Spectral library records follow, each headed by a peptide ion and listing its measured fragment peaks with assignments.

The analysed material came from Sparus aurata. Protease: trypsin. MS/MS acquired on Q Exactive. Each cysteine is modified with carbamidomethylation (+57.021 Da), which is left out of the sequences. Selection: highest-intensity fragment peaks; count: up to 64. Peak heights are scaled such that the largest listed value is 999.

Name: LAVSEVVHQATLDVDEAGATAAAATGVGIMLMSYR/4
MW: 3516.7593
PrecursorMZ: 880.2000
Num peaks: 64
244.128 63 internal ATA
245.076 100 internal DE
283.139 96 internal QAT-H2O
284.195 73 b3
301.149 53 internal QAT
315.164 57 internal ATAA
316.112 82 internal DEA
330.128 63 internal DVD
330.164 69 internal TLD
338.180 98 y2
354.176 83
372.185 60
425.212 305 y3
443.223 80
459.171 44 internal DVDE
482.261 53 b9^2
500.268 80 b5
517.785 44 b10^2
556.252 337 y4
559.301 130 b11-H2O^2
568.307 56 b11^2
590.301 54
599.337 45 b6
666.320 67
669.335 305 y5
682.361 174 b13^2
687.348 53
698.406 43 b7
731.897 43 b14^2
751.369 47
765.387 65
800.375 452 y6
834.406 45
854.426 53
864.454 66
913.459 250 y7
917.959 48 b18^2
951.488 47
953.471 50 b19^2
963.522 54 b9
970.480 999 y8
993.493 47
1034.558 211 b10
1069.548 197 y9
1080.523 133
1117.596 101 b11-H2O
1126.570 501 y10
1135.606 138 b11
1179.594 101
1227.617 398 y11
1230.686 78 b12-H2O
1231.674 54
1248.691 133 b12
1280.642 70 y12-H2O
1294.624 48
1298.651 260 y12
1351.694 64
1363.718 223 b13
1369.689 180 y13
1423.708 45 y14-NH3
1440.727 116 y14
1462.783 98 b14
1511.765 59 y15
1578.806 48
P(correct): 0.99

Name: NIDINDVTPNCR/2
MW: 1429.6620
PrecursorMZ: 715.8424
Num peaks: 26
100.725 244
113.772 235
144.324 302
150.498 224
150.586 232
151.176 263
168.120 218
175.120 319 y1
200.140 999 a2
201.123 329 internal VT
215.140 304
228.134 692 b2
258.190 256
277.242 251
282.880 277
343.161 578 b3
441.531 249
441.994 270
546.246 583 y4
647.291 463 y5
746.356 378 y6
819.388 265
975.430 798 y8
1057.894 327
1088.509 282 y9
1349.576 274
P(correct): 0.90

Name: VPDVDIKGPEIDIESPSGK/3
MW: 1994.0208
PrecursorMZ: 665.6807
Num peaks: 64
147.112 100 y1
155.081 58 internal GP
169.133 249 a2
185.091 346 internal SP
187.107 129 y2-NH3
197.128 170 b2
201.123 166 internal DI-CO
204.134 193 y2
213.086 836 internal PD
215.102 117 internal DV
227.101 76 internal PE
229.118 94 internal DI
242.185 100 internal IK
284.123 100 internal GPE
291.165 98 y3
312.154 353 b3
330.128 415 internal DVD
370.207 67 y4-H2O
388.217 663 y4
412.217 93 internal KGPE
415.216 65
427.181 565 internal PDVD
443.212 100 internal DVDI
457.239 77 y5-H2O
475.249 571 y5
512.271 151
518.786 108
525.301 96
526.249 55 b5
532.783 59
540.264 226 internal PDVDI
586.287 138
590.296 294
604.291 409 y6
626.652 57
626.986 103
628.328 71
632.656 999 y18^3
640.330 149
668.359 84 internal PDVDIK
678.851 295 y13^2
717.375 387 y7
725.376 98
735.393 271 y14^2
753.412 63
792.906 310 y15^2
832.401 641 y8
842.442 326 y16^2
899.953 519 y17^2
903.468 85
945.485 251 y9
948.479 253 y18^2
948.982 328 y18^2 isotope
951.474 116
967.509 72
969.489 55
1032.512 91
1074.523 75 y10
1082.535 57
1171.580 259 y11
1179.585 109
1210.594 58 y12-H2O
1228.601 723 y12
1356.696 190 y13
P(correct): 0.99

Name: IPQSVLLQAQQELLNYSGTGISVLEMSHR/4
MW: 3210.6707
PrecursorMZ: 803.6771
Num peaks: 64
226.117 178 internal PQ
227.174 84 internal LL
228.133 156 internal LN
240.096 171 internal QE-H2O
242.149 149 internal LQ
250.117 154 internal NY-CO
257.122 90 internal QQ
258.107 277 internal QE
278.112 152 internal NY
282.143 117
300.154 130
311.133 102
312.176 99 y2
313.149 117 internal PQS
328.160 149 internal QAQ
369.138 134
371.190 125 internal QEL
376.237 102
394.206 122
399.207 208 y3
412.217 134 internal PQSV
440.267 129
475.784 142
497.306 104 a5
507.290 184 b5-H2O
519.287 113
525.300 430 b5
530.248 298 y4
603.843 143
638.383 695 b6
643.826 145 y12^2
659.290 318 y5
668.363 292
687.342 201 y13^2
731.438 110
751.466 366 b7
766.442 135
768.873 205 y14^2
772.372 501 y6
817.389 85 y15-NH3^2
825.895 289 y15^2
837.478 88
871.441 232 y7
879.525 459 b8
882.436 242 y16^2
882.937 314 y16^2 isotope
937.372 132
938.979 199 y17^2
950.562 227 b9
958.472 999 y8
1003.500 126 y18^2
1059.015 125 y19-NH3^2
1071.560 122 y9
1078.619 196 b10
1128.578 406 y10
1141.619 93
1142.619 228
1229.621 130 y11
1286.646 364 y12
1335.721 108 b12
1356.667 88
1373.677 441 y13
1536.744 127 y14
1650.775 95 y15
P(correct): 0.90
Other contenders: PIQSVLLQAQQELLNYSGTGISVLEMSHR (0.10)